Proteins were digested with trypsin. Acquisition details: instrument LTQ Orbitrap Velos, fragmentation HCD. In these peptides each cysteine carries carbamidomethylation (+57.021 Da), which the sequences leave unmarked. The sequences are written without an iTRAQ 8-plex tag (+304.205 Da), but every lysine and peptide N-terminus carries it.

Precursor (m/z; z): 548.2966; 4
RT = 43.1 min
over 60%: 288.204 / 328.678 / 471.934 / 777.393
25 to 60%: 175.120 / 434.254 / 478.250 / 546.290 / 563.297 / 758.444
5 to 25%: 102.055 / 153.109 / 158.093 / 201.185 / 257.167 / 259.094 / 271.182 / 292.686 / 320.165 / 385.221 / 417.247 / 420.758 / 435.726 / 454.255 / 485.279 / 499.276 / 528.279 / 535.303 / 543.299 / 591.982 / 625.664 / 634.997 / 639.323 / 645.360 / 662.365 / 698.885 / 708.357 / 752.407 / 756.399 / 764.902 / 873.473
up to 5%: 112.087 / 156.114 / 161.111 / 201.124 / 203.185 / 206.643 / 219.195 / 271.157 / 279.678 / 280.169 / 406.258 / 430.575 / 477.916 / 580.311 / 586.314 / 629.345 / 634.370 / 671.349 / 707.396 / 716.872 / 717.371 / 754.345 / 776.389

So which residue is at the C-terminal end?
R = arginine.

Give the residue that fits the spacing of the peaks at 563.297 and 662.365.
Between the peaks lies a gap of 99.068, matching valine (V), for which the residue mass is 99.068.

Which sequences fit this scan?
EEVDVRREDLVEEIR, confident

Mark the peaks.
imm(E) 102.055, imm(R-NH3) 112.087, y1-NH3+ 158.093, y1+ 175.120, internal EE 259.094, y2+ 288.204, a1+ 406.258, y3+ 417.247, b1+ 434.254, y11+++ 471.934, b9+++ 478.250, y4-H2O+ 528.279, a2+ 535.303, y13+++ 543.299, y4+ 546.290, b2+ 563.297, y14+++ 586.314, b12+++ 591.982, a3+ 634.370, b13+++ 634.997, y5+ 645.360, b3+ 662.365, y11-NH3++ 698.885, y11++ 707.396, b9-NH3++ 708.357, b9++ 716.872, b9++ iso1 717.371, y12-NH3++ 756.399, y6+ 758.444, b4+ 777.393, y7+ 873.473

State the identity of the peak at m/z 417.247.
m/z 417.247 is due to y3+, that is, the last 3 residues (EIR), charge 1+.

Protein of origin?
Histidine--tRNA ligase, cytoplasmic (Hars1, Q4QQV4, Rattus norvegicus), residues 485 to 499.